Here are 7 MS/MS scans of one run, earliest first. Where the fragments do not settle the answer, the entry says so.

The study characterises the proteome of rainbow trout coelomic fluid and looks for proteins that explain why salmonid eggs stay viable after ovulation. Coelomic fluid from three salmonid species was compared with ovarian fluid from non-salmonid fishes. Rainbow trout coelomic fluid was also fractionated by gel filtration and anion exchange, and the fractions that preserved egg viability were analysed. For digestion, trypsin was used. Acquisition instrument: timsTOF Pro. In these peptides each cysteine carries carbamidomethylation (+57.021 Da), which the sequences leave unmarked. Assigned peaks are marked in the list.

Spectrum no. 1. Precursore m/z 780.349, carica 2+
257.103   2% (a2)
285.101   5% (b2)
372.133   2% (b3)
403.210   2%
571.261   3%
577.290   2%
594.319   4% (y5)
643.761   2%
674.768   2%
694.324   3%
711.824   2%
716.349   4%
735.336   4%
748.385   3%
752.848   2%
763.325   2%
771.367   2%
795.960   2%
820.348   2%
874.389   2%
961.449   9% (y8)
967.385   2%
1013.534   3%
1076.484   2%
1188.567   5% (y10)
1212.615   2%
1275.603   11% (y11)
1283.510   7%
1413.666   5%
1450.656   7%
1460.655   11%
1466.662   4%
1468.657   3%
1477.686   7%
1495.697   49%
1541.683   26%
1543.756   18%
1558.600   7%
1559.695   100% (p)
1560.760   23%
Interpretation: M(+15.99)HSLNGYM(+15.99)YGNLK - 90%
Backbone bonds with an ion: 4 of 12
Stretches of unproven order: M1-H2, L4-N5, G6-M8, Y9-K13

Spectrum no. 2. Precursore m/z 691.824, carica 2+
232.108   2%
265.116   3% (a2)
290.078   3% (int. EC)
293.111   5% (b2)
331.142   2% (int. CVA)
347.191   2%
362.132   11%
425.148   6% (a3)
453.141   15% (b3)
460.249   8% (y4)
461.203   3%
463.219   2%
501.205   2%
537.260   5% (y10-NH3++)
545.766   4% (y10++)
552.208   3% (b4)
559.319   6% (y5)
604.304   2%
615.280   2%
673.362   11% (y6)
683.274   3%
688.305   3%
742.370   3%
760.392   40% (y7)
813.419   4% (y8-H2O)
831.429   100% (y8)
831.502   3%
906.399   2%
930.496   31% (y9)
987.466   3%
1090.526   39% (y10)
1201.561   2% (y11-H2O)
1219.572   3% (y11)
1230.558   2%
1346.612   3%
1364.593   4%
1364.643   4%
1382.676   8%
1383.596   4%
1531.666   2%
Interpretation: YECVASNVEGVR - 99%
Backbone bonds with an ion: 8 of 11
Stretches of unproven order: E9-R12

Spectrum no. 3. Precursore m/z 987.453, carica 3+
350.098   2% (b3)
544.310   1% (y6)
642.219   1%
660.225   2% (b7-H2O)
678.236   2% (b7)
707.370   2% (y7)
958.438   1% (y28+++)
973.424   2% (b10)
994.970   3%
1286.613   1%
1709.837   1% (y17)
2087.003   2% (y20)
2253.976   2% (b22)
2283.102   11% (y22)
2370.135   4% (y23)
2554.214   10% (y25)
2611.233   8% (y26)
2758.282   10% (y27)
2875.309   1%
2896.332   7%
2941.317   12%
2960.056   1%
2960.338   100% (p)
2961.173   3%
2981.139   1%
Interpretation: SDM(+15.99)GPSSPVVYDTGDKDSTANLYGPSVGK - 90%
Backbone bonds with an ion: 11 of 28
Stretches of unproven order: P5-S6, P8-V9, Y11-D12, T13-L22, G24-K29

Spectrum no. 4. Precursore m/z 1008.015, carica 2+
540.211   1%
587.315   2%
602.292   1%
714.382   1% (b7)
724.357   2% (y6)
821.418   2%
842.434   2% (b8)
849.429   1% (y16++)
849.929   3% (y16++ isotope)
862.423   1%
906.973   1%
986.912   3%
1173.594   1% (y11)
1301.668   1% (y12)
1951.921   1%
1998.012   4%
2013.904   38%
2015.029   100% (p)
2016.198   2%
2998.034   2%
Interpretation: GFIGPEIQGVGVHYAQTNK - 60%

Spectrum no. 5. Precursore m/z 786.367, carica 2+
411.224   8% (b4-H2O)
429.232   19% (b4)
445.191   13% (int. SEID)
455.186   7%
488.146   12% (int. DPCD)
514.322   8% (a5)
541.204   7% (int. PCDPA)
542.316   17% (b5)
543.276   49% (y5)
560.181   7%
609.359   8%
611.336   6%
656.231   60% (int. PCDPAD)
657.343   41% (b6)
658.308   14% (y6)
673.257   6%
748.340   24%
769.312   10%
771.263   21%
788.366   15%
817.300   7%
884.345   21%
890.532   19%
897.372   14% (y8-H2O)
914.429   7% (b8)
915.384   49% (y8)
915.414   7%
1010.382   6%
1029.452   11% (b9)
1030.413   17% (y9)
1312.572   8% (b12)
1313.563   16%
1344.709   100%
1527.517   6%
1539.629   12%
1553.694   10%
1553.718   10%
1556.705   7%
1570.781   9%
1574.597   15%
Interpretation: LVSEIDPCDPADLQ - 90%
Backbone bonds with an ion: 6 of 13
Stretches of unproven order: L1-E4, P7-C8, P10-D12, L13-Q14

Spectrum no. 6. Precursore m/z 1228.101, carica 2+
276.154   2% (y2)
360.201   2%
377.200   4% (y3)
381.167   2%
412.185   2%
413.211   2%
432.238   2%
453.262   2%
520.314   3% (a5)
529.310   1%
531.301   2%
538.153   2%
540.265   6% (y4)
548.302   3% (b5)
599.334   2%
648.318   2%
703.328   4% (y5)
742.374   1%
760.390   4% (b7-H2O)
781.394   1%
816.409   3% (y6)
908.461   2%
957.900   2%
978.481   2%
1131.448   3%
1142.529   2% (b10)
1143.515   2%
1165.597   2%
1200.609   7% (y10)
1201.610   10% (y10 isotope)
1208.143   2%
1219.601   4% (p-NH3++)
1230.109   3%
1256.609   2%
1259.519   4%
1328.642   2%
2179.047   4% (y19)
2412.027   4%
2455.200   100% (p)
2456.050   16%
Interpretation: YLATVTEFGCIPVSTLYYTEK - 90%
Backbone bonds with an ion: 9 of 20
Stretches of unproven order: Y1-L2, A3-V5, T6-C10, P12-T15, E20-K21

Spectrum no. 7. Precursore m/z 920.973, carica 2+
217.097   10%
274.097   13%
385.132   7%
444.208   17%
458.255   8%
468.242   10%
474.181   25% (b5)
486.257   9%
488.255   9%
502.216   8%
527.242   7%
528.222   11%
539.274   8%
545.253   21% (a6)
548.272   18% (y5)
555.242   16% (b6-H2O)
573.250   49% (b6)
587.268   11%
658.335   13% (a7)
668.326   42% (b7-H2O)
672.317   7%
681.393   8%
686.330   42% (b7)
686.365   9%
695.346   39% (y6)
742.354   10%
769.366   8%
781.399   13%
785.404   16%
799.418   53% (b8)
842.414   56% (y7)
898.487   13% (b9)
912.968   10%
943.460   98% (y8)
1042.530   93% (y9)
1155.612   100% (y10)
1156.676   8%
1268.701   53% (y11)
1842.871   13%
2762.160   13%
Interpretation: AETGDVIIVTFFNSATR - 99%
Backbone bonds with an ion: 8 of 16
Stretches of unproven order: A1-D5, N13-R17